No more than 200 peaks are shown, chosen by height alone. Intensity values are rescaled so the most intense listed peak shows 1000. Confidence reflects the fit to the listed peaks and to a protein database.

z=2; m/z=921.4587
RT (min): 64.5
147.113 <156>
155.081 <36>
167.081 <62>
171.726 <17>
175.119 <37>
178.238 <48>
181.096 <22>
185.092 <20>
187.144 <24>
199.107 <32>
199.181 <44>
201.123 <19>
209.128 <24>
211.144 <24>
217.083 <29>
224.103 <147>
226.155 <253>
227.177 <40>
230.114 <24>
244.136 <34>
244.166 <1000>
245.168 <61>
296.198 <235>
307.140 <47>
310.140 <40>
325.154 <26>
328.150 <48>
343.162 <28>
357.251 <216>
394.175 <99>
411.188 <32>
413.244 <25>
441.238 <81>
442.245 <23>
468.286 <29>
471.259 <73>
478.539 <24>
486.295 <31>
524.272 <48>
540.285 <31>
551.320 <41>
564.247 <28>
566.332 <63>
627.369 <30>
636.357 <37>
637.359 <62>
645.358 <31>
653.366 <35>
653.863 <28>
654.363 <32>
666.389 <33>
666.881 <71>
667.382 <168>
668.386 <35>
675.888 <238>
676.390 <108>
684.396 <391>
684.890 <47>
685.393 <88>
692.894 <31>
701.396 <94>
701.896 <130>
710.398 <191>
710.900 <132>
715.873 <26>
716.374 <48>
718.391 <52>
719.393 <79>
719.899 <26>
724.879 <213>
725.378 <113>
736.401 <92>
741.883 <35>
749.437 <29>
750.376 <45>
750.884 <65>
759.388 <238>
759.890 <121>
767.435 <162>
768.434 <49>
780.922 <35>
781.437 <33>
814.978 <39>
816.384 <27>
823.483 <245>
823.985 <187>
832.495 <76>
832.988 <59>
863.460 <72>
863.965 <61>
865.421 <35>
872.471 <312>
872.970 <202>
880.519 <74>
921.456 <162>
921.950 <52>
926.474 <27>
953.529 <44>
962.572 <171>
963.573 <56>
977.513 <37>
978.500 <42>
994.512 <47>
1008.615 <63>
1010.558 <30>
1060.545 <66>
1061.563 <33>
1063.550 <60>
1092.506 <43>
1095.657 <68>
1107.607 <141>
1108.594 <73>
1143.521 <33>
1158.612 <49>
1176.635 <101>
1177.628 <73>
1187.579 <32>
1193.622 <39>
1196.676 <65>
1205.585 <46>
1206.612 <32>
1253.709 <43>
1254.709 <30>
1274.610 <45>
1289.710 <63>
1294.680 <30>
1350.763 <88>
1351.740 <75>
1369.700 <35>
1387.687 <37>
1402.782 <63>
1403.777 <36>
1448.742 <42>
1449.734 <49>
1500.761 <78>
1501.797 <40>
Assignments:
147.113 y1 +K
244.166 y2 +P
357.251 y3 +L
486.295 y4 +E
684.396 y6 +PT
865.421 y7 +T[+79.9663]
978.500 y8 +I
1193.622 y10 +SK
1294.680 y11 +T
1448.742 y13 +PG
724.879 y13++
227.177 b2 +LL
394.175 b3 +S[+79.9663]
977.513 b9
226.155 y2-H2O
468.286 y4-H2O
666.389 y6-H2O
667.382 y6-NH3
767.435 y7-H3PO4
880.519 y8-H3PO4
1008.615 y9-H3PO4
1095.657 y10-H3PO4
1196.676 y11-H3PO4
1253.709 y12-H3PO4
627.369 y12-H3PO4++
1350.763 y13-H3PO4
675.888 y13-H3PO4++
715.873 y13-H2O++
716.374 y13-NH3++
759.388 y14-H3PO4++
296.198 b3-H3PO4
551.320 b6-H3PO4
1060.545 b10-H3PO4
1387.687 b13-H3PO4
1500.761 b14-H3PO4
750.884 b14-H3PO4++
199.181 a2
872.471 p-H3PO4++
921.456 p++
155.081 internal-PG
181.096 internal-PT-H2O
199.107 internal-PT
211.144 internal-LP
310.140 internal-PTE-H2O
328.150 internal-PTE
343.162 internal-PGTS
441.238 internal-PTEL
471.259 internal-PGTSK
245.168 y2 isotope
442.245 internal-PTEL isotope
668.386 y6-NH3 isotope
676.390 y13-H3PO4++ isotope
725.378 y13++ isotope
759.890 y14-H3PO4++ isotope
768.434 y7-H3PO4 isotope
872.970 p-H3PO4++ isotope
921.950 p++ isotope
1254.709 y12-H3PO4 isotope
1449.734 y13 isotope
Plausible peptides:
1) LLS[+79.9663]PGTSKIT[+79.9663]PTELPK (0.99)
Chemical formula: C76H134N18O30P2; Calculated mass: 1840.8988 Da; From protein: Intersectin-1 (Itsn1, Q9Z0R4); Order taken from the database: P4-G5, S7-K8, P11-T12

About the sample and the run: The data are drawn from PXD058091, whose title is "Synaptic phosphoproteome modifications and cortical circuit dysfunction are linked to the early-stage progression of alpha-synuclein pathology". Source organism: Mus musculus. Proteins were proteolysed with trypsin. MS instrument: Orbitrap Fusion Lumos | fragmentation: HCD.